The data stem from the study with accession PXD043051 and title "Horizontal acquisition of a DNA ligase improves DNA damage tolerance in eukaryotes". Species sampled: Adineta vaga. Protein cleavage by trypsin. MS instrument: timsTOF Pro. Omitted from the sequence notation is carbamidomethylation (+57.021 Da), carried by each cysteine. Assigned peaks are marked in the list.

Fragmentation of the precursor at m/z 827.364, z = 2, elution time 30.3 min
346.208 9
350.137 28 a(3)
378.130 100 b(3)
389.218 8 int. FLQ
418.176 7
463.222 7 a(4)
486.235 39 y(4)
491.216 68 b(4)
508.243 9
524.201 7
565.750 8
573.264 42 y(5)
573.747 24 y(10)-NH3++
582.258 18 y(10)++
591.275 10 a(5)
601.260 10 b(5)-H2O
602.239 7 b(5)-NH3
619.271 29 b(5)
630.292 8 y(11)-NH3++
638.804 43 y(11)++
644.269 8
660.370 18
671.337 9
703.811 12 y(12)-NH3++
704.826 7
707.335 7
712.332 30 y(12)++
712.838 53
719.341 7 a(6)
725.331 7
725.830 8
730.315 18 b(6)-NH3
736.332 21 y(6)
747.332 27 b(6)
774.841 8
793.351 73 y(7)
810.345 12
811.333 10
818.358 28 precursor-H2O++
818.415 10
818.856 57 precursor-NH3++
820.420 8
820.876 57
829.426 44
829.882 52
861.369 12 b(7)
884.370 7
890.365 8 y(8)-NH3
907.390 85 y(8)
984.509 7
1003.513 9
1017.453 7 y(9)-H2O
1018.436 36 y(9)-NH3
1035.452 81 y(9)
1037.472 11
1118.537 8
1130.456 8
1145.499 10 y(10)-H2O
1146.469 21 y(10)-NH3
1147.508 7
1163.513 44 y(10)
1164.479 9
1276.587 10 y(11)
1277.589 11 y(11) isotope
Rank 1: DDFLQQNGYSSHDK
Match confidence: firm
Alternative assignments: -
Modified residues: none
Backbone bonds with an ion: 9 of 13
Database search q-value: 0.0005
Precursor neutral mass: 1652.713 Da
Stretches of unproven order: S11-K14